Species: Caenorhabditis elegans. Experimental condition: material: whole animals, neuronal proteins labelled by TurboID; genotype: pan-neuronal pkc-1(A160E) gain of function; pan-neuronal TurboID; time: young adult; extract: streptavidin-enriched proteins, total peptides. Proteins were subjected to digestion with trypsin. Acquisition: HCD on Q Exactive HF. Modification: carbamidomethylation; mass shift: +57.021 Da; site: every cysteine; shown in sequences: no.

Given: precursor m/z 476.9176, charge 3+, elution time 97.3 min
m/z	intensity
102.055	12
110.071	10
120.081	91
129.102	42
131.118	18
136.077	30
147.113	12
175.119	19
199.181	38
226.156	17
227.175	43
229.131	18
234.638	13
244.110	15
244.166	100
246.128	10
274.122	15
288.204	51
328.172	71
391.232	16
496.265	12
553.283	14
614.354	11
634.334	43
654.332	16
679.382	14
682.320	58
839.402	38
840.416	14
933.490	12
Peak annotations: E immonium (102.055), F immonium (120.081), y1-H2O (129.102), y1 (147.113), y2-H2O (226.156), GW internal (244.110), y2 (244.166), b3 (328.172), y3 (391.232), b5 (496.265), b6 (553.283), y5 (634.334), a7 (654.332), b7 (682.320), y8 (933.490)
ID: GRNPAGEIGWFPK, very strong, 99%
PTMs: none
Elemental formula: C66H97N19O17
Monoisotopic mass: 1427.7310 Da
Precursor error: -0.0 ppm
Source protein: Intersectin-1 (itsn-1, A0A0K3AS36)
Position in protein: 821-833
Protein's organism: Caenorhabditis elegans
Precursor neutral mass: 1427.731 Da